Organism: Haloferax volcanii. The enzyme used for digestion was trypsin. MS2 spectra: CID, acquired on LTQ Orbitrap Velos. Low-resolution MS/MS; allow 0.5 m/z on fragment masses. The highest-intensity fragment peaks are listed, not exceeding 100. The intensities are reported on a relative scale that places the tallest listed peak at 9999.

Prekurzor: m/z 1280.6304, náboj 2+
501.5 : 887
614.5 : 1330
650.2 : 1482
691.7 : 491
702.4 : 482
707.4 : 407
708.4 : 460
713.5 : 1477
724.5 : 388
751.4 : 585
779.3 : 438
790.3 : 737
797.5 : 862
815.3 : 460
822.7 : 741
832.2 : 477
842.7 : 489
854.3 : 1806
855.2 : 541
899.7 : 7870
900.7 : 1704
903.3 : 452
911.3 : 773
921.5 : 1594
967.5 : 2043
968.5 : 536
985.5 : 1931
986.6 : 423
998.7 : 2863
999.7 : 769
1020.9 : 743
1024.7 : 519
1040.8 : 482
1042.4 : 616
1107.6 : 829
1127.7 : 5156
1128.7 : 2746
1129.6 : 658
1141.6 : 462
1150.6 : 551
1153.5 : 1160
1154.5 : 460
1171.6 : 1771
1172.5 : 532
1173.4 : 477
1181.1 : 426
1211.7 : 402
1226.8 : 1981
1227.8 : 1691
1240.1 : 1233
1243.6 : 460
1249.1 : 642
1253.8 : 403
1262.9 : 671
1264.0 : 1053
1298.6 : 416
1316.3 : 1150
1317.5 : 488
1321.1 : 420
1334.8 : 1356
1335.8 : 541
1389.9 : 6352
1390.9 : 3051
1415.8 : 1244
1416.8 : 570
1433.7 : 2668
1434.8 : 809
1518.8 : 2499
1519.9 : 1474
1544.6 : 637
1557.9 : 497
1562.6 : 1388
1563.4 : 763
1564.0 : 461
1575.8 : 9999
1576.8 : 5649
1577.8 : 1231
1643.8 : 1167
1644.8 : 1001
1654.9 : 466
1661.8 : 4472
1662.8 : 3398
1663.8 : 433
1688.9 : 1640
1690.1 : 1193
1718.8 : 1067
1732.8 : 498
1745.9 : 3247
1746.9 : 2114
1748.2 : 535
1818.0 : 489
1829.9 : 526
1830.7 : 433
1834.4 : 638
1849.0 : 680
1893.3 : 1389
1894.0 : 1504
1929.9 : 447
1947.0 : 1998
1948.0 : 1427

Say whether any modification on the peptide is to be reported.
Yes, namely oxidation on M5.

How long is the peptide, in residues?
It has 23 residues.

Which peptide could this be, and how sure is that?
EIYDM[Oxidation]FGLGEYVEVGEVLSVPAK
Match probability: 0.99

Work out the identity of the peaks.
y5 (501.5); y6 (614.5); y7 (713.5); y8 (842.7); y9 (899.7); y10 (998.7); y11 (1127.7); y12 (1226.8); y13 (1389.9); y14 (1518.8); y15 (1575.8); y16 (1688.9); y17 (1745.9); y18 (1893.3); b6 (815.3); b8 (985.5); b10 (1171.6); b12 (1433.7); b13 (1562.6); b14 (1661.8); b15 (1718.8); b17 (1947.0); y15-H2O (1557.9); b5-H2O (650.2); b6-H2O (797.5); b7-H2O (854.3); b8-H2O (967.5); b9-H2O (1024.7); b10-H2O (1153.5); b12-H2O (1415.8); b13-H2O (1544.6); b14-H2O (1643.8); b16-H2O (1829.9); b7-H2O iso1 (855.2); y9 iso1 (900.7); b8 iso1 (986.6); y10 iso1 (999.7); y11 iso1 (1128.7); b10-H2O iso1 (1154.5); b10 iso1 (1172.5); y12 iso1 (1227.8); y13 iso1 (1390.9); b12-H2O iso1 (1416.8); b12 iso1 (1434.8); y14 iso1 (1519.9); y15 iso1 (1576.8); b14-H2O iso1 (1644.8); b14 iso1 (1662.8); y16 iso1 (1690.1); y17 iso1 (1746.9); b17 iso1 (1948.0)

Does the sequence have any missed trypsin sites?
No missed cleavages.

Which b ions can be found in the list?
b6, b8, b10, b12, b13, b14, b15 and b17.

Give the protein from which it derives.
Vitamin B12-dependent ribonucleotide reductase (JK351_13515, A0A8T5CFG5), residues 367 to 389 (shared; other genes: 1).

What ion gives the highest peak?
The m/z 1575.8 peak is y15, meaning the last 15 residues (GEYVEVGEVLSVPAK), charge 1+.